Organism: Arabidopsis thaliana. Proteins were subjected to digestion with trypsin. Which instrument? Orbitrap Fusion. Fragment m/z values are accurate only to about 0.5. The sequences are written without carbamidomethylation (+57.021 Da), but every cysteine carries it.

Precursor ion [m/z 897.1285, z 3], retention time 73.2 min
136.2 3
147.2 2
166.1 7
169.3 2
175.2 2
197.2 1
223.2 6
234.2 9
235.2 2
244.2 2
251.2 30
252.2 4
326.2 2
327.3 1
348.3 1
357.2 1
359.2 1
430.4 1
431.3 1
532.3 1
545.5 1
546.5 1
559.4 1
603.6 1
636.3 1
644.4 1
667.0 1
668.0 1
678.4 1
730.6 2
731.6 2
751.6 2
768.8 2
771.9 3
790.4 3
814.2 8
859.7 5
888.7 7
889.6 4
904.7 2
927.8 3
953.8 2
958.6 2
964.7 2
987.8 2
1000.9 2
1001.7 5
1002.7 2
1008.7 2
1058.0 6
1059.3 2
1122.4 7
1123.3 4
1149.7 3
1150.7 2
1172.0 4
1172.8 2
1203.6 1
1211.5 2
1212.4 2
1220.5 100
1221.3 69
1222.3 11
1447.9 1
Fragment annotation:
136.2  immonium Y
175.2  y1
223.2  a2
234.2  b2-NH3
251.2  b2
859.7  y21 3+
1172.0  y19 2+
1220.5  y20 2+
Candidates, best first:
1. LHPVEIFYTQEPERDYLEAAIR (0.99)
Mods: none
Molecular formula: C123H185N31O37
Error: +3.3 ppm
Share of listed intensity explained: 43%
Bonds covered: 4 of 21
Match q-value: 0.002
Measured neutral mass: 2688.364 Da
Order taken from the database: V4-I21